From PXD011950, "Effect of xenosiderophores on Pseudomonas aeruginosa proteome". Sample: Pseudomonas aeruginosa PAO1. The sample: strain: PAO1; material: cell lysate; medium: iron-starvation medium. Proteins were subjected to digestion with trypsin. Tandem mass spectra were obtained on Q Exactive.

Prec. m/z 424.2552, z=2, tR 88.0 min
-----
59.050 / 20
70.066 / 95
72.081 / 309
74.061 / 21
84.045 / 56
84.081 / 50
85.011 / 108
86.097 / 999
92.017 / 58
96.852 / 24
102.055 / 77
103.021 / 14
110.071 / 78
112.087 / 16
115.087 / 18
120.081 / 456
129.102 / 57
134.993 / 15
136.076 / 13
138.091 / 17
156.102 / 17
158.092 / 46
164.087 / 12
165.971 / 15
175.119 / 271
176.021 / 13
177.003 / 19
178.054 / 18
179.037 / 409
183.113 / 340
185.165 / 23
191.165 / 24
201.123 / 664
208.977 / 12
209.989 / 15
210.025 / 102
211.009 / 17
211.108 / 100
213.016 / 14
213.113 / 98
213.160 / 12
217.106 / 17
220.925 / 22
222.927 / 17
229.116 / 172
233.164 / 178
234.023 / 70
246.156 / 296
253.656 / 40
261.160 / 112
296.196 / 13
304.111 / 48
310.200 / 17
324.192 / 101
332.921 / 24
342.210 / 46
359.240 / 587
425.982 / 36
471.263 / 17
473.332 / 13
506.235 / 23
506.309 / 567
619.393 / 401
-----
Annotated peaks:
72.081: immonium V
84.045: immonium E-H2O
86.097: immonium L/I
102.055: a1+
112.087: immonium R-NH3
120.081: immonium F
158.092: y1-NH3+
175.119: y1+
185.165: int(VL-CO)
201.123: a2+
211.108: b2-H2O+
213.160: int(VL)
229.116: b2+
233.164: int(LF-CO)
246.156: y2+
253.656: y4++
261.160: int(LF)
310.200: y5++
324.192: b3-H2O+
342.210: y3-NH3+
359.240: y3+
471.263: b4-H2O+
506.309: y4+
619.393: y5+
Sequence: EVLFLAR, highly likely
Elemental formula: C40H66N10O10
Matched intensity: 74%
From protein: S-methyl-5'-thioinosine phosphorylase (PA3004, Q9HZK1)